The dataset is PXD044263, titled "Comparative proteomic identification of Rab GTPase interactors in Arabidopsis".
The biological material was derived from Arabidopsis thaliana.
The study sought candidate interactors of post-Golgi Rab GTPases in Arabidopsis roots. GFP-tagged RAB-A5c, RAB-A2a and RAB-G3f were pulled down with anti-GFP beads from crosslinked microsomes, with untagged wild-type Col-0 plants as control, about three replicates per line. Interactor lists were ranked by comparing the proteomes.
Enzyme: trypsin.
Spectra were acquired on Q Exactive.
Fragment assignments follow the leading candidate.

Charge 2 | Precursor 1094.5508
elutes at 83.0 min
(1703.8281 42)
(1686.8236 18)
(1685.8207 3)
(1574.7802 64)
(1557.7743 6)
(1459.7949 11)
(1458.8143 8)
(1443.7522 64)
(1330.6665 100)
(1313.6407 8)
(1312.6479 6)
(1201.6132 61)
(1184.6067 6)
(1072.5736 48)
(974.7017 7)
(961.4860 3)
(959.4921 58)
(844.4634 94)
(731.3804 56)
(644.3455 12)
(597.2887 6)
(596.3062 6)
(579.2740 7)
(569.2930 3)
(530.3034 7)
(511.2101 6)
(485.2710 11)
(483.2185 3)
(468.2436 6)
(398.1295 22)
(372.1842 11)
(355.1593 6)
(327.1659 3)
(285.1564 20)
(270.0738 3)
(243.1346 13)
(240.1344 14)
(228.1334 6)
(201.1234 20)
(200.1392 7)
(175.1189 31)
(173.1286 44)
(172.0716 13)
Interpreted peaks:
y1 175.1189
y4 530.3034
y5 644.3455
y6 731.3804
y7 844.4634
y8 959.4921
y9 1072.5736
y10 1201.6132
y11 1330.6665
y12 1443.7522
y13 1574.7802
y14 1703.8281
b2 201.1234
b4 372.1842
b5 485.2710
y11-H2O 1312.6479
y11-NH3 1313.6407
y13-NH3 1557.7743
y14-H2O 1685.8207
b3-H2O 240.1344
b4-NH3 355.1593
b5-NH3 468.2436
b6-H2O 596.3062
b6-NH3 597.2887
a2 173.1286
GN internal 172.0716
NL-CO internal 200.1392
NL internal 228.1334
LE internal 243.1346
IGN internal 285.1564
ID: SIGNLEMLEELDISNNQIR (prob. 99%)
Mods: none | Elemental formula: C91H154N26O34S | Error: +1.3 ppm | Matched intensity: 89% | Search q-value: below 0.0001 | Order not fixed by the main ion series: S1-I2, G3-N4, N16-I18